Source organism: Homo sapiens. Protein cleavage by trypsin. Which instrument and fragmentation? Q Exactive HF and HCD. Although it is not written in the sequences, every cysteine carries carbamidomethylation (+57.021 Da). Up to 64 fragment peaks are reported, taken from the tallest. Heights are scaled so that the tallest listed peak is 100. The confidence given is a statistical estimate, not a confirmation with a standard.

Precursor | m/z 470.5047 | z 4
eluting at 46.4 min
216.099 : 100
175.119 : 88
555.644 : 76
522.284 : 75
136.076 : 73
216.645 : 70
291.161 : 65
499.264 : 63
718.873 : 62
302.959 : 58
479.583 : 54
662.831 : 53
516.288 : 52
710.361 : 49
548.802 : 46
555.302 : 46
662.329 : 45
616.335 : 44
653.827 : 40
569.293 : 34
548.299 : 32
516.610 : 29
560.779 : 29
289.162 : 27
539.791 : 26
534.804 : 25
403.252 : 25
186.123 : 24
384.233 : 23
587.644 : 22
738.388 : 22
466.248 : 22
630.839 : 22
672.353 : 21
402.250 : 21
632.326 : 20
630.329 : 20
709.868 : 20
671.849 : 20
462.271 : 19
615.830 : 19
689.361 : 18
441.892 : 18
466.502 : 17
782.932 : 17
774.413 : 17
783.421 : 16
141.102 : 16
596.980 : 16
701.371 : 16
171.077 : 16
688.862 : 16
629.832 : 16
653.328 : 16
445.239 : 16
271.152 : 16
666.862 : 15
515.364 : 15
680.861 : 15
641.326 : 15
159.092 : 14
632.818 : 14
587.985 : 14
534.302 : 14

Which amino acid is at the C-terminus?
Arginine [R].

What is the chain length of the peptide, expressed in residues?
15 residues long.

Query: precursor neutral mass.
Taking the proton mass 1.00728 off the m/z and then multiplying by 4 gives 1877.990 Da.

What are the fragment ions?
136.076  immonium Y
159.092  immonium W
175.119  y1
216.099  b2
291.161  y4++
441.892  y10+++
466.248  parent-NH3++++
466.502  parent-NH3++++ isotope
479.583  y11+++
522.284  y12+++
555.302  y13+++
560.779  y9-NH3++
569.293  y9++
641.326  b11-NH3++
653.328  y10-H2O++
653.827  y10-NH3++
662.329  y10++
662.831  y10++ isotope
709.868  y11-H2O++
710.361  y11-NH3++
718.873  y11++
774.413  y12-NH3++
782.932  y12++

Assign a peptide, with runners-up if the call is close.
TNVKLWGIDRDSYRR (confidence 0.99)

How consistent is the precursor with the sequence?
Since the calculated m/z is 470.5038, the error works out to +1.9 ppm.

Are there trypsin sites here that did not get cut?
3, after K4, R10 and R14.

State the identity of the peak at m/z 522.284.
The peak at m/z 522.284 is assigned to y12+++, which represents the last 12 residues (KLWGIDRDSYRR), charge 3+.